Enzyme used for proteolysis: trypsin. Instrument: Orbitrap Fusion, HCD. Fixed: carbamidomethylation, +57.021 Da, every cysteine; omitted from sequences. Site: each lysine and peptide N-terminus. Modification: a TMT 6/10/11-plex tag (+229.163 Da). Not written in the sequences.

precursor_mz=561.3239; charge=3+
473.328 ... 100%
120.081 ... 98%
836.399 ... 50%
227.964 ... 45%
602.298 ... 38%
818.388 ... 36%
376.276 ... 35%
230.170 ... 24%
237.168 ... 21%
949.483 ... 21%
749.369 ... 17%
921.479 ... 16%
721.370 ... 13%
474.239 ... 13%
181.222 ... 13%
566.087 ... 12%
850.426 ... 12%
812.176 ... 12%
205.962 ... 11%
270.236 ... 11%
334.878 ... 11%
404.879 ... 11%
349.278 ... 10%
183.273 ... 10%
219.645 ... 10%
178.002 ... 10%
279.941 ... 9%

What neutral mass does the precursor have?
By the relation M = (m/z − 1.00728) × 3, M is 1680.950 Da.

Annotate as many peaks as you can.
376.28 (y1 +K); 473.33 (y2 +P); 237.17 (y2^2); 474.24 (b2 +DE); 602.30 (b3 +Q); 749.37 (b4 +F); 836.40 (b5 +S); 949.48 (b6 +L); 818.39 (b5-18); 721.37 (a4); 120.08 (immonium F); 230.17 (tag ion)

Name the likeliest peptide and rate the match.
DEQFSLFLPK
Est. probability: 99%
Could also be: none

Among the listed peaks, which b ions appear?
b2, b3, b4, b5 and b6.

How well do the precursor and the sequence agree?
Expected m/z 561.3237; deviation +0.4 ppm.

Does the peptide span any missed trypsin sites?
It has none.

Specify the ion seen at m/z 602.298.
m/z 602.298 is due to b3, that is, the first 3 residues (DEQ), charge 1+.